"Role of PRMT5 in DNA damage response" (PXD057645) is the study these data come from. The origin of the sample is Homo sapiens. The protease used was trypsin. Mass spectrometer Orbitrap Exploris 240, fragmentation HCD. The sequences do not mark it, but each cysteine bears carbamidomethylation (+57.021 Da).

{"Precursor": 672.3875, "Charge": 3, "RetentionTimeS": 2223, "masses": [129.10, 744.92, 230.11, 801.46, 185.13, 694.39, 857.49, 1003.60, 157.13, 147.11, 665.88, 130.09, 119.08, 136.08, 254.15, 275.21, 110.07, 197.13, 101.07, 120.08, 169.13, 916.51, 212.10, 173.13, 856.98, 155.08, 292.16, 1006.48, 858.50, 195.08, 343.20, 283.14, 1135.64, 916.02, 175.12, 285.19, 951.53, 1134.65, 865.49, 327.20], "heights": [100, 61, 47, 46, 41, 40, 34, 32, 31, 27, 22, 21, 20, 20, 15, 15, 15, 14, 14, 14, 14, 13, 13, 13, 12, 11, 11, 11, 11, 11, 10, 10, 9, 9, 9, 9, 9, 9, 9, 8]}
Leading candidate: LATQLTGPVMPVRNVYKK (prob. 0.99)
Theoretical neutral mass: 2014.1398 Da
Error: +0.5 ppm
Bonds covered: 11 of 17
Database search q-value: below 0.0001
Species: Homo sapiens
Observed mass: 2014.141 Da
What each peak is:
y(1)-H2O 129.10
y(13)++ 744.92
int TQ 230.11
y(14)++ 801.46
b(2) 185.13
y(12)++ 694.39
y(8) 1003.60
a(2) 157.13
y(1) 147.11
y(11)++ 665.88
y(1)-NH3 130.09
Imm-Y 136.08
int GPV 254.15
y(2) 275.21
int PV 197.13
Imm-Q 101.07
int PV-CO 169.13
int TQ-H2O 212.10
y(15)-NH3++ 856.98
int GP 155.08
int YK 292.16
int TQL 343.20
y(9) isotope 1135.64
y(16)++ 916.02
y(17)++ 951.53
y(9) 1134.65
y(15)++ 865.49